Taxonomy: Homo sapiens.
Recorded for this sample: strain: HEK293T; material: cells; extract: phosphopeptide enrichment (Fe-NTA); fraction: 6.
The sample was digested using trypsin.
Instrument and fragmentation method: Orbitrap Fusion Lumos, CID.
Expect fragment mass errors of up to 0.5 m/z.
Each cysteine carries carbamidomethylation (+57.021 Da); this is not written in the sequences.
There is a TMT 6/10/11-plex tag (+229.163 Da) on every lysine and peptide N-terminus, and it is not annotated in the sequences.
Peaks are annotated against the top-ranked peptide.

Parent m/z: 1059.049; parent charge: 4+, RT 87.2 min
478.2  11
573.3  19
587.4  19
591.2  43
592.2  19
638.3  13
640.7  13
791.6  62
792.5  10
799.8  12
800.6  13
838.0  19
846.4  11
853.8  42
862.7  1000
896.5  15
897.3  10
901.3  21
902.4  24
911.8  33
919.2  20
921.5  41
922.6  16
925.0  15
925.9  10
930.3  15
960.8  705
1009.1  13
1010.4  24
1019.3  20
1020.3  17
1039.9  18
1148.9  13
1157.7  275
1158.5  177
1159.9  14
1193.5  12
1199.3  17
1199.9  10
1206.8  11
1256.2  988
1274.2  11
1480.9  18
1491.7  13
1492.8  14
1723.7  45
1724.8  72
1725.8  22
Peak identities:
862.7: y(17)++
911.8: b(15)-H3PO4++
921.5: b(5)-H3PO4
922.6: b(5)-H3PO4 M+1
960.8: b(15)++
1157.7: y(23)++
1723.7: y(17)
Peptide call: KPPGT(+79.97)PPPSALPLGAPPPDALPPGPTPEDSPSLETGSR (65%); or KPPGTPPPS(+79.97)ALPLGAPPPDALPPGPTPEDSPSLETGSR (25%)
Positional isomers that this scan does not fully resolve.
Source protein: Golgi reassembly-stacking protein 1 (GORASP1, Q9BQQ3); Taxon: Homo sapiens